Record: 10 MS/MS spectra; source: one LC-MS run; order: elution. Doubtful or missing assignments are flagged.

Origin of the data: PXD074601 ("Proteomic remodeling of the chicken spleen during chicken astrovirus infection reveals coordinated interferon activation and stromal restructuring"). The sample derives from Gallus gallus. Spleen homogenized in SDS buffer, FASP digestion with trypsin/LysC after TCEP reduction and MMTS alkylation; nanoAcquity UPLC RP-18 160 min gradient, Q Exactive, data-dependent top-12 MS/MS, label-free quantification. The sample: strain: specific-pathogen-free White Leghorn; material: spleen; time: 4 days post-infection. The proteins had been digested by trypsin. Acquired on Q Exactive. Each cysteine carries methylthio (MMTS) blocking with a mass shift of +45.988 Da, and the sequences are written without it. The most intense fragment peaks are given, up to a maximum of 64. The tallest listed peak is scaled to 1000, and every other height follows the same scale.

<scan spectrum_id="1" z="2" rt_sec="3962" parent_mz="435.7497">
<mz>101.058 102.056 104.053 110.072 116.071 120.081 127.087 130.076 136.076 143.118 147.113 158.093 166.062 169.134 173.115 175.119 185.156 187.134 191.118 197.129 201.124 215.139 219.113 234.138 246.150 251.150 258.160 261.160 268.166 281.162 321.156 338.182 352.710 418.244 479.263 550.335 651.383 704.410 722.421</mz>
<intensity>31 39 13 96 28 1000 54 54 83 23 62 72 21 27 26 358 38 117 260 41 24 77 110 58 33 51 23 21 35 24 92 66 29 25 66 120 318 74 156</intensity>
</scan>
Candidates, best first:
* FATLVYR with an M+1 precursor (98%)
Fragment matches: 120.08 [imm F], 136.08 [imm Y], 158.09 [y1-17], 175.12 [y1], 191.12 [a2], 197.13 [internal TL-18], 215.14 [internal TL], 219.11 [b2], 321.16 [y2-17], 338.18 [y2], 352.71 [y6-18^2], 550.34 [y4], 651.38 [y5], 704.41 [y6-18], 722.42 [y6]

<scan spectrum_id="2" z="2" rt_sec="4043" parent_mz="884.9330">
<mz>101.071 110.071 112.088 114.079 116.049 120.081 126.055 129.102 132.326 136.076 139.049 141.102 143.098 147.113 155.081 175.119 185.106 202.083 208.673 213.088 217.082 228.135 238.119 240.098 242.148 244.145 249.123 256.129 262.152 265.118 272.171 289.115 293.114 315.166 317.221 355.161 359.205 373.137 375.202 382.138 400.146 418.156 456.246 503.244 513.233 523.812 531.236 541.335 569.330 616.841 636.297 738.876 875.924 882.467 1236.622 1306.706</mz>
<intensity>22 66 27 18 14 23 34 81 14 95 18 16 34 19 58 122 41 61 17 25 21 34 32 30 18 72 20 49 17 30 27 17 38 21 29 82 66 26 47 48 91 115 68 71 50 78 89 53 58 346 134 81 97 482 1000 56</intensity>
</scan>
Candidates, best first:
* ESSNIPEQPPALEAER with an M+2 precursor (85%)
Fragment matches: 101.07 [imm Q], 112.09 [imm R-17], 175.12 [y1], 202.08 [internal SN], 217.08 [b2], 228.14 [internal NI], 289.12 [internal SSN], 315.17 [internal SNI], 355.16 [internal PEQ], 375.20 [y3], 400.15 [b4-18], 418.16 [b4], 503.24 [a5], 513.23 [b5-18], 531.24 [b5], 882.47 [y8], 1236.62 [y11]

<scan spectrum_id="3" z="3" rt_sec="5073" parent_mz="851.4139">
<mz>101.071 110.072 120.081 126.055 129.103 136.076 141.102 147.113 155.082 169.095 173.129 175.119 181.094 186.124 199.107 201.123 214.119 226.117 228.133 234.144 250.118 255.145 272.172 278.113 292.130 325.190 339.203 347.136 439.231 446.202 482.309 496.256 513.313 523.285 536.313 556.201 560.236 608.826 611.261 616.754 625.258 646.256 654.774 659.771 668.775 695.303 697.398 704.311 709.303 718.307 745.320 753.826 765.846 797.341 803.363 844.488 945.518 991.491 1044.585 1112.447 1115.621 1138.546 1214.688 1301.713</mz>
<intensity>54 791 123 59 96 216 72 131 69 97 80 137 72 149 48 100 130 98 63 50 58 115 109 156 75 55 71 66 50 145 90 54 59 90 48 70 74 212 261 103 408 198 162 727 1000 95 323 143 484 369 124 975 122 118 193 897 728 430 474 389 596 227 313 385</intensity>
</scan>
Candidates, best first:
* CSYRPTAEGTHSVAVTFGGTPIPR with an M+2 precursor (90%)
Fragment matches: 110.07 [imm H], 120.08 [imm F], 136.08 [imm Y], 173.13 [internal VT-28], 175.12 [y1], 199.11 [internal PT], 201.12 [internal VT], 255.15 [y2-17], 272.17 [y2], 482.31 [y4], 556.20 [b4], 625.26 [b11^2], 659.77 [b12-18^2], 668.78 [b12^2], 697.40 [y7], 709.30 [b13-18^2], 718.31 [b13^2], 745.32 [b14-17^2], 753.83 [b14^2], 803.36 [b15^2], 945.52 [y9], 1044.59 [y10], 1112.45 [b10], 1115.62 [y11], 1214.69 [y12], 1301.71 [y13]

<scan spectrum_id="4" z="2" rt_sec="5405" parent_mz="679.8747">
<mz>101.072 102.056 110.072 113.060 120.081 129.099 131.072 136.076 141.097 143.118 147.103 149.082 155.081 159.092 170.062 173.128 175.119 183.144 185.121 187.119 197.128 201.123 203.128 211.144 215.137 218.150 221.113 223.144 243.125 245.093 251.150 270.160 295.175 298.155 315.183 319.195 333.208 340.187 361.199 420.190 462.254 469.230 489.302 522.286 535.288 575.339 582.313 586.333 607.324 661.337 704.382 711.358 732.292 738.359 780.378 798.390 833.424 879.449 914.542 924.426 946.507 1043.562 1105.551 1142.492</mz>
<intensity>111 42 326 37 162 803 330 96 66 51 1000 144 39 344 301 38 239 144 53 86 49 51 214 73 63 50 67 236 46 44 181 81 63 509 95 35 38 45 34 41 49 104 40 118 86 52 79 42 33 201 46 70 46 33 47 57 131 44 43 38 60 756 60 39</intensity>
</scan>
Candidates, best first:
* WKPIEELESVK with an M+1 precursor (99%)
Fragment matches: 102.06 [imm E], 159.09 [imm W], 298.16 [b2-17], 315.18 [b2], 333.21 [y3], 340.19 [internal PIE], 462.25 [y4], 469.23 [internal PIEE], 522.29 [y9^2], 575.34 [y5], 582.31 [internal PIEEL], 586.33 [y10^2], 704.38 [y6], 711.36 [internal PIEELE], 833.42 [y7], 879.45 [b7-17], 946.51 [y8], 1043.56 [y9]

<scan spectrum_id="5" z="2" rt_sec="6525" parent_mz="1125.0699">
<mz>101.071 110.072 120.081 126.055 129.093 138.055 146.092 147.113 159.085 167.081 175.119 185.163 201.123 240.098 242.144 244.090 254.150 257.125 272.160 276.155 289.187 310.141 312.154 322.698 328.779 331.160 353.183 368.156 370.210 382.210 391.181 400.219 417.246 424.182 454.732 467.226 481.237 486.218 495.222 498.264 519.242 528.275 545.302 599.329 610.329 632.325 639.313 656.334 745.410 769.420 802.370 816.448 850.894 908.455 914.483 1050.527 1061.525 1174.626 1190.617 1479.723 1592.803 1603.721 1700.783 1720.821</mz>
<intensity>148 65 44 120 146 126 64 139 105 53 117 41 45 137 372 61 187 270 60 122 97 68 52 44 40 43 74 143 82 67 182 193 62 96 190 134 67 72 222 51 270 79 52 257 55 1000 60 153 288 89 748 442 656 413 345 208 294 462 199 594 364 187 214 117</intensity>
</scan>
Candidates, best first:
* ASLQQQLDSSSSTVAILQDEK with an M+1 precursor (99%)
Fragment matches: 101.07 [imm Q], 147.11 [y1], 254.15 [b3-18], 272.16 [b3], 276.16 [y2], 370.21 [internal LQQ], 382.21 [b4-18], 391.18 [y3], 400.22 [b4], 486.22 [internal LQDE], 498.26 [internal LQQQ], 519.24 [y4], 528.28 [b5], 632.33 [y5], 639.31 [b6-17], 656.33 [b6], 745.41 [y6], 769.42 [b7], 816.45 [y7], 1190.62 [y11], 1479.72 [y14], 1592.80 [y15]

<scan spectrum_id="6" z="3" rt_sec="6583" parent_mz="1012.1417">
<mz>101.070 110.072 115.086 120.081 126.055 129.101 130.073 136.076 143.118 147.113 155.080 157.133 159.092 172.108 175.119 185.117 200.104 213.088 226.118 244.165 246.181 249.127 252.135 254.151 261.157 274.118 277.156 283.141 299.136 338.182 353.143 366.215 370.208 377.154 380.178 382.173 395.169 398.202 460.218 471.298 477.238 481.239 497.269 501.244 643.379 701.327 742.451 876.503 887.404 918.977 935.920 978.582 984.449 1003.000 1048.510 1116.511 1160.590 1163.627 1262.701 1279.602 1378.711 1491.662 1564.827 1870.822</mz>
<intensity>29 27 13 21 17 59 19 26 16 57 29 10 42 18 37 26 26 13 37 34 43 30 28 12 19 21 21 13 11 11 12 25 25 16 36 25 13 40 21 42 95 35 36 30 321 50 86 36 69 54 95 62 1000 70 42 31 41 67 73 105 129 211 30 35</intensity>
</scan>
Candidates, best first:
* QAAQVATGGGPGAPPGPQPDYSAAWAEYYR with an M+1 precursor (90%)
Fragment matches: 101.07 [a1], 136.08 [imm Y], 155.08 [internal GP], 159.09 [imm W], 172.11 [a2], 175.12 [y1], 200.10 [b2], 213.09 [internal PD], 226.12 [internal PQ], 252.14 [internal PPG], 283.14 [internal GPQ], 338.18 [y2], 370.21 [internal AAQV], 382.17 [b4-17], 481.24 [b5-17], 501.24 [y3], 701.33 [y5], 887.40 [y6], 935.92 [y16^2], 984.45 [y17^2], 1048.51 [b13-18], 1116.51 [y9], 1491.66 [y12], 1870.82 [y16]

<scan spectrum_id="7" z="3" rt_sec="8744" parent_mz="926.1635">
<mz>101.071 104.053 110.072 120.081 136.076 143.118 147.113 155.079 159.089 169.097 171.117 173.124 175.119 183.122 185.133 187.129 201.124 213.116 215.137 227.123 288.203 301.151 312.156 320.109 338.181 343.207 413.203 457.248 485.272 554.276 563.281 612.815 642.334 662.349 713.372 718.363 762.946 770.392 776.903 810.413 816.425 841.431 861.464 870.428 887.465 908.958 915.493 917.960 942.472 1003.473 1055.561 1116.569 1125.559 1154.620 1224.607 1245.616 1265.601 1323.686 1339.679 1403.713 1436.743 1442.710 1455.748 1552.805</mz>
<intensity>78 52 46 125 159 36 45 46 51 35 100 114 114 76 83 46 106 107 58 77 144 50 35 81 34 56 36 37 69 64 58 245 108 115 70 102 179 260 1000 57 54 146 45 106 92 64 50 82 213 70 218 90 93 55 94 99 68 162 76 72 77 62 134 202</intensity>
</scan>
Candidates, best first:
* RAGLGPEEVSEVVLGQVLTAGAGQNPAR with an M+1 precursor (95%)
Fragment matches: 101.07 [imm Q], 175.12 [y1], 301.15 [internal TAGA], 343.21 [y3], 457.25 [y4], 554.28 [b11-18^2], 563.28 [b11^2], 612.82 [b12^2], 642.33 [y6], 662.35 [b13^2], 713.37 [y7], 770.39 [y8], 810.41 [b8], 841.43 [y9], 942.47 [y10], 1055.56 [y11], 1125.56 [b11], 1154.62 [y12], 1224.61 [b12], 1323.69 [b13]

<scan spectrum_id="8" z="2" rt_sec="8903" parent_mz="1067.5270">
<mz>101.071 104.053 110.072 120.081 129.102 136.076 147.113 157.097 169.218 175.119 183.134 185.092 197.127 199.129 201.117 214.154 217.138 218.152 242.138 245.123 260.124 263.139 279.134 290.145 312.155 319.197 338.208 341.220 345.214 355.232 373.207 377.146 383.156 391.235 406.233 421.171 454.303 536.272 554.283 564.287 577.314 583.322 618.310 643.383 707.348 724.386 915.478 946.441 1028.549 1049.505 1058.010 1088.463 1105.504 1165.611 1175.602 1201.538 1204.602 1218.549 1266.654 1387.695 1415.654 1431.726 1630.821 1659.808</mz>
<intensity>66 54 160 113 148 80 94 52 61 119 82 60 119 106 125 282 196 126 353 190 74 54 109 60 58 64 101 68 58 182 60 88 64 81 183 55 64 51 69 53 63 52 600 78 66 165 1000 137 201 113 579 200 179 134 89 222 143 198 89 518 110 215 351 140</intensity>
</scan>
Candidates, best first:
* QLLTDFCTHLPSLPDSTAK with an M+1 precursor (99%)
Fragment matches: 101.07 [a1], 110.07 [imm H], 120.08 [imm F], 129.10 [y1-18], 147.11 [y1], 157.10 [internal PS-28], 185.09 [internal PS], 214.15 [a2], 218.15 [y2], 260.12 [internal STA], 319.20 [y3], 338.21 [b3-17], 355.23 [b3], 406.23 [y4], 554.28 [b5-17], 583.32 [y11^2], 618.31 [y6], 915.48 [y9], 946.44 [y17^2], 1028.55 [y10], 1058.01 [prec-18^2], 1088.46 [b9-17], 1165.61 [y11], 1201.54 [b10-17], 1218.55 [b10], 1266.65 [y12], 1415.65 [y13]

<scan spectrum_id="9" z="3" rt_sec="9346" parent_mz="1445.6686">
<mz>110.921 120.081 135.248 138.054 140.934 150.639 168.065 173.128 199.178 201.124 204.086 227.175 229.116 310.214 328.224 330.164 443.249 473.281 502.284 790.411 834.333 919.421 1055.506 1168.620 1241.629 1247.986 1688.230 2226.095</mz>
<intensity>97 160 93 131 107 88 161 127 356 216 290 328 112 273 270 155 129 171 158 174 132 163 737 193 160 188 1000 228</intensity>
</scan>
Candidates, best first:
* LITVEEGSEPDELITVLGEKPELPECSDDDDEMADIANR with an M+2 precursor (60%)
Fragment matches: 199.18 [a2], 227.18 [b2], 229.12 [internal VE], 310.21 [b3-18], 328.22 [b3], 330.16 [internal TVE], 443.25 [internal ITVE], 473.28 [y4], 919.42 [y8], 1055.51 [b10], 1247.99 [y22^2], 1688.23 [y30^2]

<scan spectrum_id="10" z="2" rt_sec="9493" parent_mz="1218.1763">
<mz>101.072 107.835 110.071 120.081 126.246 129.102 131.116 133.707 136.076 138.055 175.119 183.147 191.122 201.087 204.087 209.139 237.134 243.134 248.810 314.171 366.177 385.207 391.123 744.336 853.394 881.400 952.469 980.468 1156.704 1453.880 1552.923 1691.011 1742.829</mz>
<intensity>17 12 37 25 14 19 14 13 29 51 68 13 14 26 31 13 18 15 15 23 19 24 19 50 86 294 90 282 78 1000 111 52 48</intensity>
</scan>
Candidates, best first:
* AELATEEHVPVTPILEGFVILR with an M+2 precursor (90%)
Fragment matches: 110.07 [imm H], 120.08 [imm F], 175.12 [y1], 201.09 [b2], 209.14 [internal HV-28], 237.13 [internal HV], 243.13 [internal EL], 314.17 [b3], 366.18 [internal EHV], 385.21 [b4], 744.34 [b7], 881.40 [b8], 952.47 [a9], 980.47 [b9], 1156.70 [y10], 1453.88 [y13]